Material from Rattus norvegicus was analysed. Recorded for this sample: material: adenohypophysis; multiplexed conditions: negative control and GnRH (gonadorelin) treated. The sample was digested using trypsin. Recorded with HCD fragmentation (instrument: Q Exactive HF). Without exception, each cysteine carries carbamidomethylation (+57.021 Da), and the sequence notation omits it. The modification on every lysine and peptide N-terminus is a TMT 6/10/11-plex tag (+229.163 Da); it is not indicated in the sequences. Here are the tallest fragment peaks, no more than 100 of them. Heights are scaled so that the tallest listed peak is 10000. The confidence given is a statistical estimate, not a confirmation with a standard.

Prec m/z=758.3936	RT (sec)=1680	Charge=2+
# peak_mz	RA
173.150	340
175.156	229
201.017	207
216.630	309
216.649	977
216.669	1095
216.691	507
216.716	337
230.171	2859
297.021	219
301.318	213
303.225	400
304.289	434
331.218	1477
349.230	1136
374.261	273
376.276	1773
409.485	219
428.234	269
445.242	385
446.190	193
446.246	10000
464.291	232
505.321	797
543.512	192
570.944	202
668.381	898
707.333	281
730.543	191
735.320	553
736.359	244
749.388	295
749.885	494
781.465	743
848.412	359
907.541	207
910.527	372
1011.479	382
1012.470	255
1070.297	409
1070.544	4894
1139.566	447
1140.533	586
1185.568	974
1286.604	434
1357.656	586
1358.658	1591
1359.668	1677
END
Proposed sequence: TN(deam)CELYEK (99%)
Calculated monoisotopic mass: 1514.7692 Da
Source protein: Albumin (Alb, P02770)
Organism: Rattus norvegicus
Order taken from the database: C3-E4
Identified fragments: 376.276 y1, 505.321 y2, 668.381 y3, 781.465 y4, 1070.544 y6, 1185.568 y7, 331.218 b1, 446.246 b2, 735.320 b4, 848.412 b5, 1011.479 b6, 428.234 b2-H2O, 303.225 a1, 749.388 p-H2O^2, 749.885 p-NH3^2, 230.171 whole tag